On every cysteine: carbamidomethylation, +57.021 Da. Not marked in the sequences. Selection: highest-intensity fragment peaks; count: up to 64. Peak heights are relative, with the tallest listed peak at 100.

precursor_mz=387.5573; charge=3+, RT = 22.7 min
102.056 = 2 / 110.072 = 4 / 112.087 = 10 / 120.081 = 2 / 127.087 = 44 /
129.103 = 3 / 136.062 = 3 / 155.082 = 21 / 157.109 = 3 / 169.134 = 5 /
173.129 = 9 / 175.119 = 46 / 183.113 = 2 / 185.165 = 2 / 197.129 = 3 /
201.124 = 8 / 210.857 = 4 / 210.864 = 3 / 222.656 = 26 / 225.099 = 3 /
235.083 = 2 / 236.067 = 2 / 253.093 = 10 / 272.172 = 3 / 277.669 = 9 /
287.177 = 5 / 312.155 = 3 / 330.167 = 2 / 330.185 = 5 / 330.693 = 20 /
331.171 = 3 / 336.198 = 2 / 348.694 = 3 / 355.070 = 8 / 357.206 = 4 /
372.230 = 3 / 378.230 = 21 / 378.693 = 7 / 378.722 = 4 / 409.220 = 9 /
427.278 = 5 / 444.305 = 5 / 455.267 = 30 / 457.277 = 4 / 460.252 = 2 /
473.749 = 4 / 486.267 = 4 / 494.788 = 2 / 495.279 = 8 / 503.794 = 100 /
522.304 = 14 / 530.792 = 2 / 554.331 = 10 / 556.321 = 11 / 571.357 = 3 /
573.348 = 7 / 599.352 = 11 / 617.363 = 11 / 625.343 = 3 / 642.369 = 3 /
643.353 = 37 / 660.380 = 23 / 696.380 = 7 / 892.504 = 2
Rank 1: GPPPVPRPTSR
Match probability: 99%
PTMs: none; Calculated mass: 1159.6462 Da; Bonds covered: 5 of 10; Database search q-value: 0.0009; Protein: RNA-binding protein FXR2 (Fxr2, Q9WVR4); Residues: 492-502
Ion assignments:
102.056 = 2 (unknown) / 110.072 = 4 (unknown) / 112.087 = 10 (Imm-R-NH3) / 120.081 = 2 (unknown) / 127.087 = 44 (a2) /
129.103 = 3 (unknown) / 136.062 = 3 (unknown) / 155.082 = 21 (b2) / 157.109 = 3 (y1-H2O) / 169.134 = 5 (internal-PV-CO) /
173.129 = 9 (unknown) / 175.119 = 46 (y1) / 183.113 = 2 (unknown) / 185.165 = 2 (unknown) / 197.129 = 3 (internal-PV) /
201.124 = 8 (unknown) / 210.857 = 4 (unknown) / 210.864 = 3 (unknown) / 222.656 = 26 (unknown) / 225.099 = 3 (unknown) /
235.083 = 2 (unknown) / 236.067 = 2 (unknown) / 253.093 = 10 (unknown) / 272.172 = 3 (unknown) / 277.669 = 9 (unknown) /
287.177 = 5 (unknown) / 312.155 = 3 (unknown) / 330.167 = 2 (unknown) / 330.185 = 5 (unknown) / 330.693 = 20 (unknown) /
331.171 = 3 (unknown) / 336.198 = 2 (y9³⁺) / 348.694 = 3 (y6-NH3²⁺) / 355.070 = 8 (unknown) / 357.206 = 4 (y6²⁺) /
372.230 = 3 (unknown) / 378.230 = 21 (unknown) / 378.693 = 7 (unknown) / 378.722 = 4 (unknown) / 409.220 = 9 (unknown) /
427.278 = 5 (unknown) / 444.305 = 5 (unknown) / 455.267 = 30 (y8²⁺) / 457.277 = 4 (unknown) / 460.252 = 2 (y4) /
473.749 = 4 (unknown) / 486.267 = 4 (unknown) / 494.788 = 2 (y9-H2O²⁺) / 495.279 = 8 (y9-NH3²⁺) / 503.794 = 100 (y9²⁺) /
522.304 = 14 (unknown) / 530.792 = 2 (unknown) / 554.331 = 10 (unknown) / 556.321 = 11 (unknown) / 571.357 = 3 (unknown) /
573.348 = 7 (unknown) / 599.352 = 11 (unknown) / 617.363 = 11 (unknown) / 625.343 = 3 (unknown) / 642.369 = 3 (unknown) /
643.353 = 37 (unknown) / 660.380 = 23 (unknown) / 696.380 = 7 (y6-NH3) / 892.504 = 2 (y8-NH3)

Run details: organism=Mus musculus. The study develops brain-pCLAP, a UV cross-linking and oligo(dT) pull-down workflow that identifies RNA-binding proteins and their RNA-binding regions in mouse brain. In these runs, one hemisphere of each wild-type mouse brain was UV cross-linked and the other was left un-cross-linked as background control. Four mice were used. Enzymatic digestion was performed using trypsin. Fragmentation = HCD.